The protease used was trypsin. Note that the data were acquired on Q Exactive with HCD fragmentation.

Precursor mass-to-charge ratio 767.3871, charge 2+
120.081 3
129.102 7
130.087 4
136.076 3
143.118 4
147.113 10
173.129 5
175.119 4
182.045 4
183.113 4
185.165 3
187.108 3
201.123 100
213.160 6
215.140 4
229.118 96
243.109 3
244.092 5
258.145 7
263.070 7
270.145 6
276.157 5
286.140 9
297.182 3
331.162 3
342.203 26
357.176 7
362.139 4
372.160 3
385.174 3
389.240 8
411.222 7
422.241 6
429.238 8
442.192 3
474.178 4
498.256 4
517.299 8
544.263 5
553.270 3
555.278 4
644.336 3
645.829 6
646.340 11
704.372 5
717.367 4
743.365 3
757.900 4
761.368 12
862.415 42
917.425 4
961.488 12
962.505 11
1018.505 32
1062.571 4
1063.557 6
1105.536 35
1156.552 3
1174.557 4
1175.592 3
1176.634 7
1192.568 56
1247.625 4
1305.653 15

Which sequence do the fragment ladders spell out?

The precursor at m/z 767.3871 with charge 2+ has a neutral mass of 1532.760 Da.

Starting from water plus a proton (19.018), the y series reads from the C-terminus:
y1 147.113: +128.095 = K
y2 276.157: +129.044 = E
y3 389.240: +113.083 = L/I
y4 517.299: +128.059 = Q
y5 646.340: +129.041 = E
y6 761.368: +115.028 = D
y7 862.415: +101.047 = T
y8 961.488: +99.073 = V
y9 1018.505: +57.017 = G
y10 1105.536: +87.031 = S
y11 1192.568: +87.032 = S
y12 1305.653: +113.085 = L/I
What is left from the last y ion to MH+: 228.11 = maybe D + L/I, or E + V; order not shown

Series: b; read from: N-terminus; start: a proton (1.007):
b2 229.118: +228.111 = maybe D + L/I, or E + V, or M + P; order not shown
b3 342.203: +113.085 = L/I
b4 429.238: +87.035 = S

What the steps support is [gap 228.111]LSSGVTDEQLEK; they leave the rest open. Read L as L or I.

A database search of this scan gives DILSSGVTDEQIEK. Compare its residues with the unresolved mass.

228.111: DI, 228.111 by calculation
Its calculated mass is 1532.757 Da, and the precursor gives 1532.760.

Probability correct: 0.99
Peaks accounted for:
  147.113 y1
  276.157 y2
  389.240 y3
  517.299 y4
  646.340 y5
  761.368 y6
  862.415 y7
  961.488 y8
  1018.505 y9
  1105.536 y10
  553.270 y10^2+
  1192.568 y11
  1305.653 y12
  229.118 b2
  342.203 b3
  429.238 b4
  129.102 y1-H2O
  130.087 y1-NH3
  258.145 y2-H2O
  743.365 y6-H2O
  544.263 y10-H2O^2+
  1174.557 y11-H2O
  411.222 b4-H2O
  498.256 b5-H2O
  555.278 b6-H2O
  201.123 a2
  331.162 internal SSGV